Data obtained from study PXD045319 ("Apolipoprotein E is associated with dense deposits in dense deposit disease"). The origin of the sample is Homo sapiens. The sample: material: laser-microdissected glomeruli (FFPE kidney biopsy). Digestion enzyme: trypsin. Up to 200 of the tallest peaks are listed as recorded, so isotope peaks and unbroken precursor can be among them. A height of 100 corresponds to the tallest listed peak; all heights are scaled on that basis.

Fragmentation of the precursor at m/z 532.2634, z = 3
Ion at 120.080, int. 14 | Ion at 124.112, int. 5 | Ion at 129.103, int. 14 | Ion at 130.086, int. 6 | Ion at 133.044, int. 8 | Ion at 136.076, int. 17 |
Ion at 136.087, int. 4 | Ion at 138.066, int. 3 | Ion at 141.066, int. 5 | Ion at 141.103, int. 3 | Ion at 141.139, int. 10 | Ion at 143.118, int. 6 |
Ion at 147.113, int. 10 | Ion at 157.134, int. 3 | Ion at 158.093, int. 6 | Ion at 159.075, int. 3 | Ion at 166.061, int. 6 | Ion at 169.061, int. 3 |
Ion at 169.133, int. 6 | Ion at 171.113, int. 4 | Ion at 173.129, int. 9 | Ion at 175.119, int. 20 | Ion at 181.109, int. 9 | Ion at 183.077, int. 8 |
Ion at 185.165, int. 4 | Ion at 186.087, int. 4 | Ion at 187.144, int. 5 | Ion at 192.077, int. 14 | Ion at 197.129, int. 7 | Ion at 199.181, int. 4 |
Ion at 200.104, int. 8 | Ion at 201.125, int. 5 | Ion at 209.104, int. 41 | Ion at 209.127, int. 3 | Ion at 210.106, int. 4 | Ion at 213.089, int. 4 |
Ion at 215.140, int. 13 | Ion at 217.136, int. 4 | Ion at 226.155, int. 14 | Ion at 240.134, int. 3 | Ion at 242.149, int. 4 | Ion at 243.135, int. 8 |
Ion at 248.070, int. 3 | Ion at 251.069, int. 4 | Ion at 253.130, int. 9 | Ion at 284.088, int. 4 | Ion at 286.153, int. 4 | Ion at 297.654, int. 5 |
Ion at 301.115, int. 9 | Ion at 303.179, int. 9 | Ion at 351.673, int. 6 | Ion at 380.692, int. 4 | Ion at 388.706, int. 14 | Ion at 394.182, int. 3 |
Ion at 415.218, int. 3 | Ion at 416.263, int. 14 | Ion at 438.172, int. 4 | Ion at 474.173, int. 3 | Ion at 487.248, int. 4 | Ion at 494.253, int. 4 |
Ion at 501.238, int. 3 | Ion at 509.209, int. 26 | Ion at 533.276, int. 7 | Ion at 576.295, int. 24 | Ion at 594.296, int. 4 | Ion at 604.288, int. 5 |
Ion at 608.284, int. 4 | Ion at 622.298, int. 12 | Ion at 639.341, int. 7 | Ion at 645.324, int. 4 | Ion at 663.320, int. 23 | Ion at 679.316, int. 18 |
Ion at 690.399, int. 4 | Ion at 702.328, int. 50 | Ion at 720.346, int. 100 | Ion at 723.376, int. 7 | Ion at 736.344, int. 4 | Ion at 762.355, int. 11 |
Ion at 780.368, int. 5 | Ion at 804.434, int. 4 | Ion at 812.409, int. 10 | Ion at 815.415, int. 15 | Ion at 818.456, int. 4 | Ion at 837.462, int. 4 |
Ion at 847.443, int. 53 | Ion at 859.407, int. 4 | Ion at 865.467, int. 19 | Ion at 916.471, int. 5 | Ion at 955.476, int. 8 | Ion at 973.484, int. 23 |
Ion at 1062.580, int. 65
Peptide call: unidentified
Neutral mass: 1593.768 Da